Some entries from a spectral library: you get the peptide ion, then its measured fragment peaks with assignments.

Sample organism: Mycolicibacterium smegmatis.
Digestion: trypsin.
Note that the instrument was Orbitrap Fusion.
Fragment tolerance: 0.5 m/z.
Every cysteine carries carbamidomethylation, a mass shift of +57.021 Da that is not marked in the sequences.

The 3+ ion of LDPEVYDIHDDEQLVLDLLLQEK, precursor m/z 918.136
129.17  15
130.10  14
147.11  14 = y1+
183.14  25
185.17  17
199.12  38
201.18  31 = a2+
213.24  12
227.09  64
228.10  17
229.09  30 = b2+
242.10  17
258.11  28 = y2-H2O+
274.30  15
276.15  19 = y2+
325.19  11
326.18  40 = b3+
327.07  14
328.12  11
342.21  30
343.13  12
371.17  12
386.13  17
387.23  31
404.19  31 = y3+
405.15  12 = y3+ M+1
441.17  16
455.25  29 = b4+
501.43  14
517.24  58 = y4+
518.29  16 = y4+ M+1
554.48  15
604.21  19
607.22  22
615.57  26
616.47  14
630.30  22 = y5+
657.41  24
662.50  17
671.57  100
672.37  24
705.59  14
728.55  46
743.47  18 = y6+
744.39  18
760.44  14
777.35  12
785.63  14 = b13++
858.46  41 = y7+
859.54  27 = y7+ M+1
860.47  19
891.66  19 = b15++
931.51  23
971.62  53 = y8+
972.57  49
973.56  17
1016.47  13
1070.65  28 = y9+
1071.69  17 = y9+ M+1
1072.72  12
1130.52  11
1183.76  13 = y10+
1214.57  14 = y20++
1263.37  14
Reliability: 99%

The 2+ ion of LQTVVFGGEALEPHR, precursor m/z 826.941
129.13  30
130.09  22
131.16  29
157.04  15 = y1-H2O+
159.06  34
175.07  70 = y1+
183.13  16
185.11  33
187.18  33
188.14  15
201.06  24
209.01  15
212.08  15
215.20  17
225.09  20 = b2-NH3+
229.07  16
235.10  18
241.24  15
242.08  78 = b2+
299.21  15
300.09  26
313.09  24
321.07  16
325.11  46 = b3-H2O+
326.16  16
343.14  29 = b3+
355.20  20
396.32  21
409.17  60 = y3+
424.33  24
425.27  14
442.16  17 = b4+
529.22  15
538.21  19 = y4+
592.50  18
610.99  15
633.67  16
659.49  16
680.58  16
702.42  15
709.90  14
786.53  19
803.26  17
809.36  19
844.04  20
851.45  18 = y7+
862.44  17
893.05  17
895.66  27
908.48  33 = y8+
965.47  84 = y9+
966.39  25 = y9+ M+1
977.36  18
1030.38  16
1090.47  16
1093.79  17
1112.57  100 = y10+
1113.49  16 = y10+ M+1
1114.38  14
1211.66  52 = y11+
1212.67  33 = y11+ M+1
1245.73  23
1310.57  22 = y12+
1411.74  17 = y13+
Reliability: 99%

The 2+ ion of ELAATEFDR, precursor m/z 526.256
120.25  45 = Imm-F
129.16  32
130.05  16
136.05  19
141.12  19
143.14  28
159.01  21
171.11  40
173.11  51
175.12  100 = y1+
185.17  38
191.15  83
197.17  36
200.14  76
201.12  19
215.19  50 = a2+
219.16  19
232.14  18
233.21  19
235.17  17
243.18  25 = b2+
261.21  20
272.23  27 = y2-H2O+
284.20  26
285.30  19
307.21  17
310.54  23
339.30  20
348.15  21
360.36  20
374.26  25
384.33  41
386.19  29
404.40  20
431.23  24
437.20  27 = y3+
448.13  19
469.84  16
484.07  16
489.32  63
502.98  33
533.22  20
545.34  19
548.05  23
604.27  32
619.23  48
620.25  77
623.21  20
663.41  18
667.32  63 = y5+
673.35  27
703.38  16
711.31  18
718.38  55
738.28  35 = y6+
766.43  39
767.43  66
768.31  22
809.43  56 = y7+
833.34  97
834.41  19
880.63  21
937.49  23
938.77  21
Reliability: 98%